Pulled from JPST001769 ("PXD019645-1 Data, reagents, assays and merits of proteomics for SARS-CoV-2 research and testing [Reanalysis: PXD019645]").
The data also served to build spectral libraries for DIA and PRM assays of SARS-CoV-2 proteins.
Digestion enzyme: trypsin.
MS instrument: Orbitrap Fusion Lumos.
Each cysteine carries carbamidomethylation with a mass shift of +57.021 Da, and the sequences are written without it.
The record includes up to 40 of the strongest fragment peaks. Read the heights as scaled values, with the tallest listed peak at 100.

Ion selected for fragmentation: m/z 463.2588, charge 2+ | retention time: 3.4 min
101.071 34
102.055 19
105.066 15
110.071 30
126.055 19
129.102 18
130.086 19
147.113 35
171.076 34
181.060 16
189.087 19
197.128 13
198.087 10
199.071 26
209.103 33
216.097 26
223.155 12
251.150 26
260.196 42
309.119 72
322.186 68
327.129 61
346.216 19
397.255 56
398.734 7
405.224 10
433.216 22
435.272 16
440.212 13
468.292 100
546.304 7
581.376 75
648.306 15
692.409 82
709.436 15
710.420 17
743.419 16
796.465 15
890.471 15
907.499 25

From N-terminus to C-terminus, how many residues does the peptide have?
Number of residues: 8.

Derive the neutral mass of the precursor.
924.503 Da, from (m/z − 1.00728) × 2.

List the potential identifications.
ESQLAHIK - near certain

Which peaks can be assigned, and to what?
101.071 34 imm. Q
102.055 19 a1
105.066 15 n/a
110.071 30 imm. H
126.055 19 n/a
129.102 18 y1-H2O
130.086 19 y1-NH3
147.113 35 y1
171.076 34 n/a
181.060 16 n/a
189.087 19 a2
197.128 13 n/a
198.087 10 internal SQ-H2O
199.071 26 b2-H2O
209.103 33 internal AH
216.097 26 internal SQ
223.155 12 internal HI-CO
251.150 26 internal HI
260.196 42 y2
309.119 72 n/a
322.186 68 internal LAH
327.129 61 b3-H2O
346.216 19 n/a
397.255 56 y3
398.734 7 y7²⁺
405.224 10 n/a
433.216 22 n/a
435.272 16 internal LAHI
440.212 13 b4-H2O
468.292 100 y4
546.304 7 n/a
581.376 75 y5
648.306 15 b6-H2O
692.409 82 y6-NH3
709.436 15 y6
710.420 17 n/a
743.419 16 n/a
796.465 15 y7
890.471 15 n/a
907.499 25 n/a

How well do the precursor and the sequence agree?
Referenced to the computed m/z of 463.2587, the error is +0.2 ppm.

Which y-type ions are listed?
y1, y2, y3, y4, y5, y6 and y7.

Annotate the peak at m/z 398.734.
For m/z 398.734, the assignment is y7²⁺: the last 7 residues (SQLAHIK), charge 2+.

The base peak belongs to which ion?
Ion y4 is the peak at m/z 468.292: the last 4 residues (AHIK), charge 1+.